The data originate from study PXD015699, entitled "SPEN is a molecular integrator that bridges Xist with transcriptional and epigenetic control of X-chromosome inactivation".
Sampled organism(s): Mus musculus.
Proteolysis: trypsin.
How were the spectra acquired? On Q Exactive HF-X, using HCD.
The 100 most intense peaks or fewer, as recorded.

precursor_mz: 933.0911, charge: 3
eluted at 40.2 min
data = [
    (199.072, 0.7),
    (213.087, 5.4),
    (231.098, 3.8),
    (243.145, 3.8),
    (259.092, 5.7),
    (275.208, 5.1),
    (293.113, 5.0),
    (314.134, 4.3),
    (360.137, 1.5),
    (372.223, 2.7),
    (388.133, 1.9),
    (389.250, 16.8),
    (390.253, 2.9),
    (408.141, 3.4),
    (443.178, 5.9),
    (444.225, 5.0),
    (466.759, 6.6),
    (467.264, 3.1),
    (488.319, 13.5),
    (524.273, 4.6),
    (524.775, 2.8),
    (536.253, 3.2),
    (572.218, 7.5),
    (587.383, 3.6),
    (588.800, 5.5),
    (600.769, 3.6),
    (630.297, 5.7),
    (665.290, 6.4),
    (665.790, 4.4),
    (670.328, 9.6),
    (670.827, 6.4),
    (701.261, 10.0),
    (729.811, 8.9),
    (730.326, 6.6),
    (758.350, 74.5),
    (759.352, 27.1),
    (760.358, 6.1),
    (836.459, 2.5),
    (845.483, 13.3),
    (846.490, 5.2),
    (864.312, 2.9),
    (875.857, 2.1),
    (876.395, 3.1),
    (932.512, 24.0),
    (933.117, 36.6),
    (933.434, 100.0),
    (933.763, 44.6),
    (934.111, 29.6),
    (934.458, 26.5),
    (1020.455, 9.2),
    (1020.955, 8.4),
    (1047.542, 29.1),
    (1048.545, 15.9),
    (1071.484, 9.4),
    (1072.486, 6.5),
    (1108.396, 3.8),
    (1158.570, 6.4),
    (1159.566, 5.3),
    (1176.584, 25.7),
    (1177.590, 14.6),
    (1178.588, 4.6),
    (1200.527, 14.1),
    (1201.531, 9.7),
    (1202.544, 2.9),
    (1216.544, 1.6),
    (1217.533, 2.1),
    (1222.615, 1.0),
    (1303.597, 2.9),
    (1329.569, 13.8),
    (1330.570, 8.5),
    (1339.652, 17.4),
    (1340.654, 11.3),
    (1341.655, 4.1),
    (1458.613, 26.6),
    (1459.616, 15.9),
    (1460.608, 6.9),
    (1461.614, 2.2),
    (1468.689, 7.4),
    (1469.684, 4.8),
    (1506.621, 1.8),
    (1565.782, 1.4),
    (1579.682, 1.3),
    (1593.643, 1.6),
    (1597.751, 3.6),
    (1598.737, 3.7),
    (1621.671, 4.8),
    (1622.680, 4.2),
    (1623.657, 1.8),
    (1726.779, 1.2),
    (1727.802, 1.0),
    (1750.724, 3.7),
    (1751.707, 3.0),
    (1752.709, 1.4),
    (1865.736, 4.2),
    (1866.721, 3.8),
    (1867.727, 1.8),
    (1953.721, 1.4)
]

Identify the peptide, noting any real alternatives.
ASERWQPDTEEEYEDSSGNVVNKK (99%)

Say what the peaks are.
275.208 y2, 389.250 y3, 488.319 y4, 587.383 y5, 845.483 y8, 466.759 y9²⁺, 1047.542 y10, 524.273 y10²⁺, 1176.584 y11, 588.800 y11²⁺, 1339.652 y12, 670.328 y12²⁺, 1468.689 y13, 1597.751 y14, 1726.779 y15, 1020.455 y18²⁺, 444.225 b4, 630.297 b5, 758.350 b6, 1071.484 b9, 536.253 b9²⁺, 1200.527 b10, 600.769 b10²⁺, 1329.569 b11, 665.290 b11²⁺, 1458.613 b12, 729.811 b12²⁺, 1621.671 b13, 1750.724 b14, 875.857 b14²⁺, 1865.736 b15, 372.223 y3-NH3, 1158.570 y11-H2O, 213.087 internal PD, 231.098 internal TE, 243.145 internal NK, 259.092 internal EE, 293.113 internal EY, 314.134 internal PDT, 360.137 internal TEE, 388.133 internal EEE, 408.141 internal YED, 443.178 internal PDTE, 572.218 internal PDTEE, 701.261 internal PDTEEE, 390.253 y3 13C, 467.264 y9²⁺ 13C, 524.775 y10²⁺ 13C, 665.790 b11²⁺ 13C, 670.827 y12²⁺ 13C, 759.352 b6 13C, 760.358 b6 13C2, 846.490 y8 13C, 1020.955 y18²⁺ 13C, 1048.545 y10 13C, 1072.486 b9 13C, 1159.566 y11-H2O 13C, 1177.590 y11 13C, 1178.588 y11 13C2, 1201.531 b10 13C, 1202.544 b10 13C2, 1330.570 b11 13C, 1340.654 y12 13C, 1341.655 y12 13C2, 1459.616 b12 13C, 1460.608 b12 13C2, 1461.614 b12 13C3, 1469.684 y13 13C, 1622.680 b13 13C

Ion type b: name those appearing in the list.
b4, b5, b6, b9, b10, b11, b12, b13, b14 and b15.

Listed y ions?
y2, y3, y4, y5, y8, y9, y10, y11, y12, y13, y14, y15 and y18.